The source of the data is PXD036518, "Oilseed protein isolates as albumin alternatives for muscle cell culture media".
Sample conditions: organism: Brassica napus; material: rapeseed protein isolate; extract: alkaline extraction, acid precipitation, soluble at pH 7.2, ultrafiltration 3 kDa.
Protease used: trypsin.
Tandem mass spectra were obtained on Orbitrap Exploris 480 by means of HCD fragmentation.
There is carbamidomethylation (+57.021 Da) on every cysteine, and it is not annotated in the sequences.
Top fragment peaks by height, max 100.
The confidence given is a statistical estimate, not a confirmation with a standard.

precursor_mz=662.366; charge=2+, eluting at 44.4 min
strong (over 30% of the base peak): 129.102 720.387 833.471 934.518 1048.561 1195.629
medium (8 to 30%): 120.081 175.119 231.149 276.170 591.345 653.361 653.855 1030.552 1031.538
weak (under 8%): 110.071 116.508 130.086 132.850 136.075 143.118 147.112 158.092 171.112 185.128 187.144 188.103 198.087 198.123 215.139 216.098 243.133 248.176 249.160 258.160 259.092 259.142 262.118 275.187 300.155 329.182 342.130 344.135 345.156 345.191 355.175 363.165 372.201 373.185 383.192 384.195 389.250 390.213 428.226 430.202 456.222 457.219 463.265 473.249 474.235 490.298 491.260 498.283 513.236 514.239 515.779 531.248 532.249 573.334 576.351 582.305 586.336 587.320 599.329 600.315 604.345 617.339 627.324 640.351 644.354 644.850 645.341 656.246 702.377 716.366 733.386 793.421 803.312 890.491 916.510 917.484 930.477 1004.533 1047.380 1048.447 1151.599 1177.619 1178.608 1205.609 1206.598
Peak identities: 120.081 immonium F, 158.092 y1-NH3, 175.119 y1, 187.144 internal TL-CO, 188.103 internal NT-CO, 198.087 internal NT-H2O, 215.139 internal TL, 216.098 internal NT, 243.133 internal LE, 248.176 a2, 258.160 b2-H2O, 259.142 b2-NH3, 262.118 internal FN, 276.170 b2, 329.182 internal NTL, 345.156 internal FNT-H2O, 363.165 internal FNT, 372.201 b3-H2O, 373.185 b3-NH3, 389.250 y3, 390.213 b3, 463.265 a4, 473.249 b4-H2O, 474.235 b4-NH3, 490.298 y4, 491.260 b4, 515.779 b9-H2O 2+, 573.334 y5-H2O, 576.351 a5, 586.336 b5-H2O, 587.320 b5-NH3, 591.345 y5, 604.345 b5, 653.361 prec-H2O 2+, 653.855 prec-NH3 2+, 702.377 y6-H2O, 716.366 b6-NH3, 720.387 y6, 733.386 b6, 833.471 y7, 916.510 y8-H2O, 934.518 y8, 1030.552 b9-H2O, 1031.538 b9-NH3, 1048.561 b9, 1177.619 y10-H2O, 1178.608 y10-NH3, 1195.629 y10
Leading candidate: KFNTLETTLTR, very high
Formula: C58H98N16O19; Calculated mass: 1322.7194 Da; Intensity explained: 67%; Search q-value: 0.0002; Peptide ends: one end was not made by the enzyme